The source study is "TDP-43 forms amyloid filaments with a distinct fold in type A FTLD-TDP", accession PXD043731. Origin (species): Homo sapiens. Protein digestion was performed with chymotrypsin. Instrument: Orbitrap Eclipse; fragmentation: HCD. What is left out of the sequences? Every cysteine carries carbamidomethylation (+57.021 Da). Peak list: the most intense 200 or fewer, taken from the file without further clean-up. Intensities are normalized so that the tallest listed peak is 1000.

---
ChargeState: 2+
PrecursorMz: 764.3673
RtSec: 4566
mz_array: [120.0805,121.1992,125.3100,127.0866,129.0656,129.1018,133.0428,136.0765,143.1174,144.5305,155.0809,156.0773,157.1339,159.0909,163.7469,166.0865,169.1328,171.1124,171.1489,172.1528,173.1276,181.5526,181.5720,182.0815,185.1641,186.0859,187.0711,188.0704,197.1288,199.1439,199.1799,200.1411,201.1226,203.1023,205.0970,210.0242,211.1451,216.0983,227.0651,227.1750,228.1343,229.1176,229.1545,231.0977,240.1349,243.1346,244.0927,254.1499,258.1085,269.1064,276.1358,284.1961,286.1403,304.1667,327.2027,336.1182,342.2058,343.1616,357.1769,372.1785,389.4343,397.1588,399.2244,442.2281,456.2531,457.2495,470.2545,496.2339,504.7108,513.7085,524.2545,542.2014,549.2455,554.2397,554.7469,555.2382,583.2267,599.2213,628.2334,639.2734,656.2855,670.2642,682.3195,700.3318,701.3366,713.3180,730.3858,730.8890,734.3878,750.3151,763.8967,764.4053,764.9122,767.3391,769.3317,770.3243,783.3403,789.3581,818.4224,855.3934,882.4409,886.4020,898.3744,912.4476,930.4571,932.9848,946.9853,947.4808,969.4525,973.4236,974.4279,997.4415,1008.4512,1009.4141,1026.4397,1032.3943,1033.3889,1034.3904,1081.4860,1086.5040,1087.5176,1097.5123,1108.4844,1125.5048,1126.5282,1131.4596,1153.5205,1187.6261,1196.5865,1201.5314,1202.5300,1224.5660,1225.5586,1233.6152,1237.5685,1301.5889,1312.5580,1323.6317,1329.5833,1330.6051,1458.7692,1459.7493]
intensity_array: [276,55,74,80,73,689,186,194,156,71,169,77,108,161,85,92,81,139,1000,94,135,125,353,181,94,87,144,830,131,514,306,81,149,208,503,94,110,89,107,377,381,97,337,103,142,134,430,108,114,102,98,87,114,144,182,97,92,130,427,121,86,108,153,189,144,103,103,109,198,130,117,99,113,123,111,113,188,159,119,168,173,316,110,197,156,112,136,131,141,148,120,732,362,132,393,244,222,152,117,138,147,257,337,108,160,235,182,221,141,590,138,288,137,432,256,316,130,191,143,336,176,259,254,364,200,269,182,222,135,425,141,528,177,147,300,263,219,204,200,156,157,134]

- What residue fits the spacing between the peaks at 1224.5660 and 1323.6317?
  Observed difference: 99.0657. Matching residue: valine (V). Residue mass: 99.0684.

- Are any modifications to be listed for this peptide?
  No modifications to list.

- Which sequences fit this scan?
  VVQDLSGEHMGAVW (99%)

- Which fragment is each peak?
  159.0909: imm(W) | 171.1489: a2+ | 172.1528: a2+ M+1 | 199.1439: b2+ | 205.0970: y1+ | 228.1343: internal GAV | 304.1667: y2+ | 327.2027: b3+ | 343.1616: internal VQD | 357.1769: internal QDL | 442.2281: b4+ | 656.2855: y12-H2O++ | 700.3318: y6+ | 701.3366: y6+ M+1 | 886.4020: y8+ | 973.4236: y9+ | 974.4279: y9+ M+1 | 1086.5040: y10+ | 1153.5205: b11+ | 1201.5314: y11+ | 1202.5300: y11+ M+1 | 1224.5660: b12+ | 1225.5586: b12+ M+1 | 1312.5580: y12-NH3+ | 1323.6317: b13+ | 1329.5833: y12+

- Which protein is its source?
  WD repeat-containing protein 44 (WDR44, Q5JSH3), residues 502 to 515.

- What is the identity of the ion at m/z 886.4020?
  The ion y8+ gives the peak at m/z 886.4020; it corresponds to the last 8 residues (GEHMGAVW), charge 1+.

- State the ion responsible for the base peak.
  At m/z 171.1489 the ion is a2+, which denotes the first 2 residues (VV), charge 1+, minus CO.

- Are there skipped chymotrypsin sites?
  Missed sites: 1, after L5.